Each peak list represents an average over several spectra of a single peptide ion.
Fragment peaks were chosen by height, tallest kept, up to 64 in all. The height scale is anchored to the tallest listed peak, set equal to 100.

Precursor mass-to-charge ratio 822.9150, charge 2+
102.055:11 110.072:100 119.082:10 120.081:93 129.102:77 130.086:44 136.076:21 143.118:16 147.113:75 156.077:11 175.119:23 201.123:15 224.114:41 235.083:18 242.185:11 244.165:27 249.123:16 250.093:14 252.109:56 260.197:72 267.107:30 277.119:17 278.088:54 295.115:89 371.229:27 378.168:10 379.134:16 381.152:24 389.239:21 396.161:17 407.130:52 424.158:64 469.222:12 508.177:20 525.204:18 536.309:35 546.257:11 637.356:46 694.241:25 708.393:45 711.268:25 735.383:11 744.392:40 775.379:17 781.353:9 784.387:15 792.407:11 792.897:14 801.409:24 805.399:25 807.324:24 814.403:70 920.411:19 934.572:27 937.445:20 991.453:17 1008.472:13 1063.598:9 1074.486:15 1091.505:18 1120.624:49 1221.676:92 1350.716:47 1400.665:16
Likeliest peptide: (carb)-NHETGELLATFELK (firm)
Share of listed intensity explained: 77%; Cleavages seen: 12 of 13; Residues whose order the peaks leave open: none
Peaks accounted for:
102.055 11 immonium E
110.072 100 immonium H
119.082 10 unassigned
120.081 93 immonium F
129.102 77 y1-H2O
130.086 44 y1-NH3
136.076 21 unassigned
143.118 16 unassigned
147.113 75 y1
156.077 11 unassigned
175.119 23 unassigned
201.123 15 unassigned
224.114 41 unassigned
235.083 18 unassigned
242.185 11 y2-H2O
244.165 27 unassigned
249.123 16 internal TF
250.093 14 unassigned
252.109 56 unassigned
260.197 72 y2
267.107 30 internal HE
277.119 17 internal FE
278.088 54 b2-NH3
295.115 89 b2
371.229 27 y3-H2O
378.168 10 internal TFE
379.134 16 unassigned
381.152 24 unassigned
389.239 21 y3
396.161 17 a3
407.130 52 b3-NH3
424.158 64 b3
469.222 12 b8++
508.177 20 b4-NH3
525.204 18 b4
536.309 35 y4
546.257 11 b10-H2O++
637.356 46 y5
694.241 25 b6-NH3
708.393 45 y6
711.268 25 b6
735.383 11 y13-H2O++
744.392 40 y13++
775.379 17 unassigned
781.353 9 unassigned
784.387 15 unassigned
792.407 11 unassigned
792.897 14 unassigned
801.409 24 unassigned
805.399 25 unassigned
807.324 24 b7-NH3
814.403 70 precursor-NH3++
920.411 19 b8-NH3
934.572 27 unassigned
937.445 20 b8
991.453 17 b9-NH3
1008.472 13 b9
1063.598 9 y9
1074.486 15 unassigned
1091.505 18 b10-H2O
1120.624 49 y10
1221.676 92 y11
1350.716 47 y12
1400.665 16 unassigned

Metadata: Sample origin: Escherichia coli. The fragmentation method was HCD.